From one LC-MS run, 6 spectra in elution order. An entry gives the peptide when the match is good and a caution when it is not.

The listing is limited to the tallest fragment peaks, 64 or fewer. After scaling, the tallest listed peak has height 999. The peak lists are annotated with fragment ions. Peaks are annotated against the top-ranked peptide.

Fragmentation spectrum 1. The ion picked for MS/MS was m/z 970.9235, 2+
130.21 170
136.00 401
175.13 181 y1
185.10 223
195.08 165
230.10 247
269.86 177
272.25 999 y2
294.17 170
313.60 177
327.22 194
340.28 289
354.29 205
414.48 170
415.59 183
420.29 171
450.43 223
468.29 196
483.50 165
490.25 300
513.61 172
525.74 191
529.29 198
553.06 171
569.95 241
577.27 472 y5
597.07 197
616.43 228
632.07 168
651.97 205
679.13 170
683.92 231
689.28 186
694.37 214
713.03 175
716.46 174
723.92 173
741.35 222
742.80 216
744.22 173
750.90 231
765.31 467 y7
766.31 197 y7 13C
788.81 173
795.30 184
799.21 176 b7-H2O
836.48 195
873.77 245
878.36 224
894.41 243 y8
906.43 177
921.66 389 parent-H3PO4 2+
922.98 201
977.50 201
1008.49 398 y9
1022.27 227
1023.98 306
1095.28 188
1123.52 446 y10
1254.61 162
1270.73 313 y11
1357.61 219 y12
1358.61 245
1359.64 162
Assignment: S(ph)LSSQSFDNETSPAHPR as its M+1 isotope
Certainty: toss-up
Not ruled out: SLS(ph)SQSFDNETSPAHPR as its M+1 isotope - long shot; SLSS(ph)QSFDNETSPAHPR as its M+1 isotope - long shot
Localization is not certain.

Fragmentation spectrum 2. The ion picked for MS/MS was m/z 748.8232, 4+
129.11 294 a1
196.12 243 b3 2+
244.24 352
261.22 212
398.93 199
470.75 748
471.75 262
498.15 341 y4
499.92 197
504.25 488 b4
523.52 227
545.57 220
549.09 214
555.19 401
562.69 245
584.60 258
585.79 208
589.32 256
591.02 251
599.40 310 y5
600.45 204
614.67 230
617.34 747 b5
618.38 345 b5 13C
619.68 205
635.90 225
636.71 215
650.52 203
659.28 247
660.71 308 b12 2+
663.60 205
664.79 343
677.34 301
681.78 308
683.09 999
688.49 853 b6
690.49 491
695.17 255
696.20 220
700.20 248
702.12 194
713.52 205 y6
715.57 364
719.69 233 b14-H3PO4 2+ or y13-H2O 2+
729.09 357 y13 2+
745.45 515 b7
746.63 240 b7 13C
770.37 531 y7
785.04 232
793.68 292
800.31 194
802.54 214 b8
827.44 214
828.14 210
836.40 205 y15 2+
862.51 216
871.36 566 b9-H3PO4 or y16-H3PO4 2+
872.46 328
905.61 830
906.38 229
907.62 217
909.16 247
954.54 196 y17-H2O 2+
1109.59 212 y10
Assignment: RFSIIAGGS(ph)PSS(ph)SQEAFDSHGNTEHGR as its M+1 isotope
Certainty: toss-up
Not ruled out: RFSIIAGGS(ph)PS(ph)SSQEAFDSHGNTEHGR as its M+1 isotope - long shot; RFSIIAGGS(ph)PSSS(ph)QEAFDSHGNTEHGR as its M+1 isotope - long shot
Localization is not certain.

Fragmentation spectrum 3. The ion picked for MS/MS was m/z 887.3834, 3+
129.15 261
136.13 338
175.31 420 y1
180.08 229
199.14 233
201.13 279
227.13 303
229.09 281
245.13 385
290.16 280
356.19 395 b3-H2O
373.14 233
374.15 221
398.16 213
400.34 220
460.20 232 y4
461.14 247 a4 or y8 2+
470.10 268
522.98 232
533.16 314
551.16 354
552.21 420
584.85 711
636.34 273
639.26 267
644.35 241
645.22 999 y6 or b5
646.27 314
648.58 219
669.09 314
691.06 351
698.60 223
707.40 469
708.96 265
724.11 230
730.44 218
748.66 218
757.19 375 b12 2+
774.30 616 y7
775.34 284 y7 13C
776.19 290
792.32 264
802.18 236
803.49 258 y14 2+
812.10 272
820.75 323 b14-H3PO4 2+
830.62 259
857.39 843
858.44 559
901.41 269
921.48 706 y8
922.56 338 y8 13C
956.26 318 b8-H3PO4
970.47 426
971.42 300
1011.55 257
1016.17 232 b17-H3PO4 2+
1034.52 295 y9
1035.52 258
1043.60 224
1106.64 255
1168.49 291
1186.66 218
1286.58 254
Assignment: EEDDRLS(ph)EDDLDLLM(ox)ENAGVER as its M+1 isotope
Certainty: very likely
Not ruled out: none found
Formula: C103H168N29O49PS; Backbone bonds with an ion: 7 of 21; Residues the ladder does not order: E1-E8, D9-D12, E16-A18, G19-E21

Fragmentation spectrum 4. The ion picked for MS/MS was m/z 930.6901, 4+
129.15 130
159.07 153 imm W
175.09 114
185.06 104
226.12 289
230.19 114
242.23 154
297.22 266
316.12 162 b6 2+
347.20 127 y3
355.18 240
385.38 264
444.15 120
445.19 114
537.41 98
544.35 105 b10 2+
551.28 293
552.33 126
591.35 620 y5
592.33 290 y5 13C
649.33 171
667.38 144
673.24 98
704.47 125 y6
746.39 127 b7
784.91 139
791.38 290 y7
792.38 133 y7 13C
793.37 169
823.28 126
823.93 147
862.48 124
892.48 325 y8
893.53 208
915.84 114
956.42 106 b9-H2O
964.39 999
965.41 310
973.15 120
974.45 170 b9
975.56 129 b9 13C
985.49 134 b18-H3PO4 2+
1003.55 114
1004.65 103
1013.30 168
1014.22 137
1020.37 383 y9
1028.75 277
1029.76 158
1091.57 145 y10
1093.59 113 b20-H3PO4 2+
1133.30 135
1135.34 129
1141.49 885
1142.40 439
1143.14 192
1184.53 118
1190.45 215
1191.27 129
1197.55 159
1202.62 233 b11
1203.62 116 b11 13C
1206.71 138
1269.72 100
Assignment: TSNSKIDDLLDWDGPKS(ph)DTDTTAAAQTSLPFAEK as its M+1 isotope
Certainty: likely
Not ruled out: TSNSKIDDLLDWDGPKSDT(ph)DTTAAAQTSLPFAEK as its M+1 isotope - long shot; TSNSKIDDLLDWDGPKSDTDTT(ph)AAAQTSLPFAEK as its M+1 isotope - long shot; TSNSKIDDLLDWDGPKSDTDT(ph)TAAAQTSLPFAEK as its M+1 isotope - long shot
Localization is not certain.

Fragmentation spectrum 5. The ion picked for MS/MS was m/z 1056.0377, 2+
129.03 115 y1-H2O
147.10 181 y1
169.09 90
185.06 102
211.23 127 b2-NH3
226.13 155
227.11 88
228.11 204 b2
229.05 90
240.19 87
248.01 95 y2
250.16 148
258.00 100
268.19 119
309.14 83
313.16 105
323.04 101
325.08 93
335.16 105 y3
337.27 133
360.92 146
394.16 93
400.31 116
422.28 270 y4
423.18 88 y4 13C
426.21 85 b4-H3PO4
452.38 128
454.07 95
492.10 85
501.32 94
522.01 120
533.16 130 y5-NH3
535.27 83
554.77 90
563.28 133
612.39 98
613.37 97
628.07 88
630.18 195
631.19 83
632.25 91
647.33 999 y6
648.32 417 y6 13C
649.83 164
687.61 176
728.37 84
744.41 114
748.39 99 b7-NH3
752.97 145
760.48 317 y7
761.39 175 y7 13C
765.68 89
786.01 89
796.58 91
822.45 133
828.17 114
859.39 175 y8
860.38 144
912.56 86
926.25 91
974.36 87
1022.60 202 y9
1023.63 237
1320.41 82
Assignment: VQES(ph)PSGPLIYVLPQSSTK as its M+1 isotope
Certainty: very likely
Not ruled out: VQESPS(ph)GPLIYVLPQSSTK as its M+1 isotope - long shot
Localization is not certain.
Formula: C91H149N22O33P; Backbone bonds with an ion: 9 of 18; Residues the ladder does not order: V1-Q2, E3-I10, P14-Q15

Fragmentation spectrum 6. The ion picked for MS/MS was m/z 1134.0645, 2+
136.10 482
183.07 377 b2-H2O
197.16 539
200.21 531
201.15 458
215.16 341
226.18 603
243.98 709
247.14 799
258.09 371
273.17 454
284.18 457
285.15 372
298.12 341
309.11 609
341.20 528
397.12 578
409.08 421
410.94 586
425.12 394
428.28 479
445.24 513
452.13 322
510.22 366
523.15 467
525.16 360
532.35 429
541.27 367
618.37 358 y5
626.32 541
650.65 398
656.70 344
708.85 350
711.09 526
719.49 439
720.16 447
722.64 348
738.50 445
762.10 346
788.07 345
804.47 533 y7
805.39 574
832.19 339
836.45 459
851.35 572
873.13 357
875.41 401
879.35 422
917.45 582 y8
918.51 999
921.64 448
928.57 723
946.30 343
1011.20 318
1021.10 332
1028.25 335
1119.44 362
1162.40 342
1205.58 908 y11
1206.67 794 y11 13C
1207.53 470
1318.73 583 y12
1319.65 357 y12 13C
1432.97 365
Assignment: LSIT(ph)PQDIISSNIGENELSR as its M+1 isotope
Certainty: likely
Not ruled out: LS(ph)ITPQDIISSNIGENELSR as its M+1 isotope - long shot
Localization is not certain.

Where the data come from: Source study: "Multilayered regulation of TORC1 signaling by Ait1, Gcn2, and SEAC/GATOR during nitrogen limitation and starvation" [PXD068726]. Sample: Saccharomyces cerevisiae. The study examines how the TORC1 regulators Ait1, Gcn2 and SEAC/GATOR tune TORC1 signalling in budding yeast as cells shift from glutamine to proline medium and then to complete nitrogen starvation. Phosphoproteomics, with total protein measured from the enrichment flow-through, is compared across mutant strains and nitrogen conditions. Digestion enzyme: trypsin. Acquisition instrument: Orbitrap Fusion Lumos. Low-resolution MS/MS; allow 0.5 m/z on fragment masses.